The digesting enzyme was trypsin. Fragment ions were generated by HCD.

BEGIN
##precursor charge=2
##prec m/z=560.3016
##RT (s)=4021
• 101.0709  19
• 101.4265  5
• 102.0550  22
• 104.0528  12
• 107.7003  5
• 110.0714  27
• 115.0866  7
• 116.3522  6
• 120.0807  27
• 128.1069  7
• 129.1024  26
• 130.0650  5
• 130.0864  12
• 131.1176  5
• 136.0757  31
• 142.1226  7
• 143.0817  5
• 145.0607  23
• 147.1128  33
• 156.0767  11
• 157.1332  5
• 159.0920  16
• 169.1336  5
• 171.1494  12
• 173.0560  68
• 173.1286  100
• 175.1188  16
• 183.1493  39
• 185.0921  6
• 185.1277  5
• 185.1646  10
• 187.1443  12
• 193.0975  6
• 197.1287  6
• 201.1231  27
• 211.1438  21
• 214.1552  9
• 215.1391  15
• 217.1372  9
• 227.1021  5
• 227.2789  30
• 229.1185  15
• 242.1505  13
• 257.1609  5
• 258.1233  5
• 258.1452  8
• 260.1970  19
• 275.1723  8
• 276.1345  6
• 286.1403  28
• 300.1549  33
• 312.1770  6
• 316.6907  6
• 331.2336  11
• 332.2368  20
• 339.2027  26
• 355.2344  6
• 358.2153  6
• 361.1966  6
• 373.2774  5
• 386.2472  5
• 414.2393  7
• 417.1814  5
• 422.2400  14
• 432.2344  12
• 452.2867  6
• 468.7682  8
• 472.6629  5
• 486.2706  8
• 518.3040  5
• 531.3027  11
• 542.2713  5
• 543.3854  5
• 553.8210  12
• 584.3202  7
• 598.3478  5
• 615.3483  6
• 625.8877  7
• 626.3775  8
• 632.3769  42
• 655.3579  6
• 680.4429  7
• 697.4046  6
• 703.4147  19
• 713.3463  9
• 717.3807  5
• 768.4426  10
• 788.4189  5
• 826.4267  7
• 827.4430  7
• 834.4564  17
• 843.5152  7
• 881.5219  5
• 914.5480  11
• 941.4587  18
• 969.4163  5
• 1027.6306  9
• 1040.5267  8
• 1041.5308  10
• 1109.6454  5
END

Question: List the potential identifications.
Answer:
- [Carbamyl]-EIMAPLFQK (90%)

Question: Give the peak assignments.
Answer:
173.0560 → b1
632.3769 → y5
147.1128 → y1
286.1403 → b2
120.0807 → immonium F
129.1024 → y1-H2O
145.0607 → a1
102.0550 → immonium E
101.0709 → immonium Q
703.4147 → y6
834.4564 → y7
422.2400 → y3
130.0864 → y1-NH3
104.0528 → immonium M
486.2706 → internal PLFQ
258.1452 → a2
275.1723 → y2
615.3483 → y5-NH3
358.2153 → internal PLF
316.6907 → y5++
417.1814 → b3
257.1609 → y2-H2O

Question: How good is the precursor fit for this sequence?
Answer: Referenced to the computed m/z of 560.2970, the error is +8.2 ppm.